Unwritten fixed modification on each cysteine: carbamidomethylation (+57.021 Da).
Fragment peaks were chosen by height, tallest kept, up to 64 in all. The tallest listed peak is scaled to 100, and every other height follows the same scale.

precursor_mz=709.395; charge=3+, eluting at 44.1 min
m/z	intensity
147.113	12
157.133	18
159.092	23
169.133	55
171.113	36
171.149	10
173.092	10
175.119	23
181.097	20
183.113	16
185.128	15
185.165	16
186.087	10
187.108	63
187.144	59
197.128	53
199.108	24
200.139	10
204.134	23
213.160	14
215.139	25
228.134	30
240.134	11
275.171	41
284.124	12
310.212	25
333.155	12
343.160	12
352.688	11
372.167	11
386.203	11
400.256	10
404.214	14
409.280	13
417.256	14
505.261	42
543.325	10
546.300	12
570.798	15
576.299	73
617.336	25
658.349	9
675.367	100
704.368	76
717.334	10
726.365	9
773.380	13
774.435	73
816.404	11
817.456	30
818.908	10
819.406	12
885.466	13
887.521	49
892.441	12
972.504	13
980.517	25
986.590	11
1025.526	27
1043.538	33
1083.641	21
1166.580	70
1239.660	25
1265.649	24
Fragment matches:
ion	m/z
y1 +K	147.113
y2 +G	204.134
y3 +A	275.171
y4 +E	404.214
y5 +T	505.261
y6 +A	576.299
y7 +V	675.367
y8 +V	774.435
y9 +I	887.521
y10 +V	986.590
y11 +P	1083.641
b3 +GAV	228.134
b4 +D	343.160
b9	885.466
b10 +S	972.504
b11 +A	1043.538
b12^2 +P	570.798
b13 +V	1239.660
y2-17	187.108
y4-18	386.203
b11-18	1025.526
a3	200.139
int(PV-28)	169.133
int(AV)	171.113
int(TA)	173.092
int(VI-28)	185.165
int(PV)	197.128
int(VI)	213.160
int(PVI)	310.212
int(KLSA)	400.256
int(PVIV)	409.280
Match: GAVDTAEKLSAPVIVVATEAGK
Estimated confidence: 99%
Share of listed intensity explained: 58% | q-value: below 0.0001 | From protein: Pyruvate kinase (pykF, B6EM22) | Protein positions: 361-382 | Organism: Aliivibrio salmonicida

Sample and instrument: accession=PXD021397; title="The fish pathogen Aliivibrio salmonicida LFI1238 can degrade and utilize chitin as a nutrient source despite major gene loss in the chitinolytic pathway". The sample derives from Aliivibrio salmonicida LFI1238. Recorded for this sample: strain: LFI1238; medium: minimal medium with 1% beta-chitin as sole carbon source; time: mid-exponential phase. Proteins were proteolysed with trypsin. How were the spectra acquired? On Q Exactive, using HCD.